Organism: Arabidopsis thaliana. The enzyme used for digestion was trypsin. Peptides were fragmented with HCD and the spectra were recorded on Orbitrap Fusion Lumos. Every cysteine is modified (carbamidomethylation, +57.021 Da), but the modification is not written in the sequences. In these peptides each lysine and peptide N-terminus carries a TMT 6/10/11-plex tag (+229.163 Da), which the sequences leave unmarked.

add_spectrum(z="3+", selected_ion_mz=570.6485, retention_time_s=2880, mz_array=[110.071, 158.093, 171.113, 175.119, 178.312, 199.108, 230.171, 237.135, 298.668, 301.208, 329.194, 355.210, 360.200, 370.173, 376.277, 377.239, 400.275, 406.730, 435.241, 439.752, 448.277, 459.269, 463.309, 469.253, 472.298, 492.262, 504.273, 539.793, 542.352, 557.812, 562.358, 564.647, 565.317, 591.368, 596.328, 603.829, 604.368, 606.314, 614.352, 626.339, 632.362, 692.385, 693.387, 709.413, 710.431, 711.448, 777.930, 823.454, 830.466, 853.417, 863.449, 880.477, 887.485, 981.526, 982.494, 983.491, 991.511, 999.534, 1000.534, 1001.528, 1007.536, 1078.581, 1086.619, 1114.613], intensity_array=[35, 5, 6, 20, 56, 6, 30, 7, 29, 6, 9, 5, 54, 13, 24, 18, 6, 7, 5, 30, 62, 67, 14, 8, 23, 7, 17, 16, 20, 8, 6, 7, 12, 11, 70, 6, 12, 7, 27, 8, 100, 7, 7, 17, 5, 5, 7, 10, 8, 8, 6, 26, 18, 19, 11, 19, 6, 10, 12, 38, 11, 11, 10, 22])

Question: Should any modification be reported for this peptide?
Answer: The answer is no.

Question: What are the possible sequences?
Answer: FAPSPTGNLHVGGAR (0.99)

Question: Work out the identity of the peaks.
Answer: 110.07: imm. H; 158.09: y1-NH3; 171.11: int PT-CO; 175.12: y1; 199.11: int PT; 230.17: whole tag; 237.14: int HV; 298.67: y6++; 355.21: y7++; 360.20: y4; 370.17: int PTGN; 377.24: b1; 448.28: b2; 459.27: y5; 539.79: y11++; 564.65: p-H2O+++; 596.33: y6; 604.37: a4; 614.35: b4-H2O; 626.34: b10++; 632.36: b4; 692.39: y7-NH3; 709.41: y7; 823.45: y8; 830.47: b6; 863.45: y9-NH3; 880.48: y9; 887.49: b7; 981.53: y10; 1001.53: b8; 1078.58: y11; 1086.62: a9; 1114.61: b9